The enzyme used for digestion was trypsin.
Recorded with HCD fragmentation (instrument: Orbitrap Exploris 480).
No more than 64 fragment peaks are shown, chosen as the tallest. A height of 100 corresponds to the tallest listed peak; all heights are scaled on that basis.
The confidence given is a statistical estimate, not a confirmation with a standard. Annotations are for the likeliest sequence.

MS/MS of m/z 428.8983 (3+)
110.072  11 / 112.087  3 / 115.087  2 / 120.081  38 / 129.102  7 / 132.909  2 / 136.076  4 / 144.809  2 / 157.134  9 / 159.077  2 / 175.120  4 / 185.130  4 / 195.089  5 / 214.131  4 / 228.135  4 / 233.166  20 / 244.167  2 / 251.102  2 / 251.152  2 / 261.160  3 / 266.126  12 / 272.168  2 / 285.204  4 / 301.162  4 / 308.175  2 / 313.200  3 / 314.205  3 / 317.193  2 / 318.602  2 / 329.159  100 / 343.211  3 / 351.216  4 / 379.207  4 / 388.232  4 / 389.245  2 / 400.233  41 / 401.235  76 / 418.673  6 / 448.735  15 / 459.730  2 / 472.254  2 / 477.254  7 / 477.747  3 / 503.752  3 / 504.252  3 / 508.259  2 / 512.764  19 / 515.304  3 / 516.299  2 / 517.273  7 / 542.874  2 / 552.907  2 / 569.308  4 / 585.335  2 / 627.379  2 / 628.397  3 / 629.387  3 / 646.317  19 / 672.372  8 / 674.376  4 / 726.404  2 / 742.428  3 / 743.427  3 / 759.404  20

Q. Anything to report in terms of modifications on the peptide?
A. The answer is no.

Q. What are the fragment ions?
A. 175.120 y1 +R, 317.193 y3 +AA, 388.232 y4 +A, 517.273 y5 +E, 646.317 y6 +E, 759.404 y7 +L, 448.735 y8 2+ +H, 512.764 y10 2+ +AG, 569.308 y11 2+ +I, 261.160 b2 +FI, 503.752 y10-H2O 2+, 504.252 y10-NH3 2+, 233.166 a2, 266.126 internal AGH, 308.175 internal GHL, 379.207 internal IAGH, 110.072 imm. H, 112.087 imm. R-NH3, 120.081 imm. F

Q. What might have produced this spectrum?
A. FIAGHLEEAAAR - very strong, 99%